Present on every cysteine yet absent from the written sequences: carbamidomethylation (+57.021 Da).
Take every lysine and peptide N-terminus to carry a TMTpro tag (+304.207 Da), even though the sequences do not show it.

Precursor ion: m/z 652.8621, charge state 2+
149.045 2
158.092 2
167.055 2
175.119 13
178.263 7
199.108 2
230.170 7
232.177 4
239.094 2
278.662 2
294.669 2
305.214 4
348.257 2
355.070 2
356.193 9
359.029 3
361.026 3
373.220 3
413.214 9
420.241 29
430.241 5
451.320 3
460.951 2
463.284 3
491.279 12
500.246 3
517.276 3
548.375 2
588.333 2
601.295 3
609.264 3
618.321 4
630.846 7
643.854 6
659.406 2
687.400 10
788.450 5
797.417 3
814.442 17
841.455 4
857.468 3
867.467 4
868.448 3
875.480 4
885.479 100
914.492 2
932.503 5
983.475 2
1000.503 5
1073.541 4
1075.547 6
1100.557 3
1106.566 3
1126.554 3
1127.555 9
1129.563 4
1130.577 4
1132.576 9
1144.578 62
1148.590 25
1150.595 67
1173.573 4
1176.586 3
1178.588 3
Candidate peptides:
- DAPVTSGPTR 99%
Modifications: only the fixed ones | Molecular formula: C49[13C]7H94N14[15N]2O19 | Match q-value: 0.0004 | Species: Mus musculus | Residues whose order the peaks leave open: P8-T9
Ion assignments:
158.092: y_1-NH3
175.119: y_1
199.108: int(PT)
305.214: tag ion
356.193: y_3-NH3
373.220: y_3
413.214: y_4-NH3
420.241: b_1
430.241: y_4
463.284: a_2
491.279: b_2
500.246: y_5-NH3
517.276: y_5
588.333: b_3
601.295: y_6-NH3
618.321: y_6
643.854: precursor-H2O²⁺
659.406: a_4
687.400: b_4
788.450: b_5
797.417: y_8-NH3
814.442: y_8
857.468: b_6-H2O
867.467: y_9-H2O
868.448: y_9-NH3
875.480: b_6
885.479: y_9
914.492: b_7-H2O
932.503: b_7

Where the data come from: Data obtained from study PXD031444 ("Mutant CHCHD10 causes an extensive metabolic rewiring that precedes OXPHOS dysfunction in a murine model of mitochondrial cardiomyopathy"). Source species: Mus musculus. Recorded for this sample: material: heart. For digestion, trypsin was used. MS instrument: Orbitrap Fusion Lumos | fragmentation: HCD.